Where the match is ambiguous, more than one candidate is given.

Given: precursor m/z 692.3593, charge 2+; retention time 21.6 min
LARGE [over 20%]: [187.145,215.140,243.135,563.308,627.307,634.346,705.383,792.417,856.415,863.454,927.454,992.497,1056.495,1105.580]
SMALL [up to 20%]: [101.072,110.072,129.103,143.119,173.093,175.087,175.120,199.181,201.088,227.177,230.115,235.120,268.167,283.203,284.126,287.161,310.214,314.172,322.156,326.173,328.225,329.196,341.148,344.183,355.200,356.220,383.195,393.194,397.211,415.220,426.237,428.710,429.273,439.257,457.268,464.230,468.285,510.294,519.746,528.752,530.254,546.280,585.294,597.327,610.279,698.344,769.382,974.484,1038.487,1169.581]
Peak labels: 175.120 [y1 +R], 322.156 [y2 +M(ox)], 393.194 [y3 +A], 530.254 [y4 +H], 627.307 [y5 +P], 698.344 [y6 +A], 769.382 [y7 +A], 856.415 [y8 +S], 428.710 [y8^2+], 927.454 [y9 +A], 464.230 [y9^2+], 1056.495 [y10 +E], 528.752 [y10^2+], 1169.581 [y11 +L], 585.294 [y11^2+], 215.140 [b2 +TL], 328.225 [b3 +L], 457.268 [b4 +E], 329.196 [y3-CH4SO], 563.308 [y5-CH4SO], 610.279 [y5-NH3], 634.346 [y6-CH4SO], 705.383 [y7-CH4SO], 792.417 [y8-CH4SO], 863.454 [y9-CH4SO], 992.497 [y10-CH4SO], 1038.487 [y10-H2O], 519.746 [y10-H2O^2+], 1105.580 [y11-CH4SO], 310.214 [b3-H2O], 439.257 [b4-H2O], 510.294 [b5-H2O], 597.327 [b6-H2O], 187.145 [a2], 429.273 [a4], 173.093 [internal EA-CO], 199.181 [internal LL-CO], 201.088 [internal EA], 227.177 [internal LL], 230.115 [internal ASA], 235.120 [internal PH], 243.135 [internal LE], 314.172 [internal LEA], 356.220 [internal LLE], 110.072 [immonium H]
Match: TLLEASAAPHAM(ox)R
ID confidence: 0.99
Runners-up: none found
PTMs: oxidation on M12
Monoisotopic mass: 1382.6976 Da
Species: Homo sapiens
Precursor neutral mass: 1382.704 Da
Order not shown by the fragments: T1-L2

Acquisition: Species sampled: Homo sapiens. The sample: clinical group: histologically normal; time: adult; material: liver; extract: basic reversed-phase peptide fractionation; method: basic reversed-phase fractionation, LTQ Orbitrap Velos; fraction: 08. The data were collected using HCD fragmentation.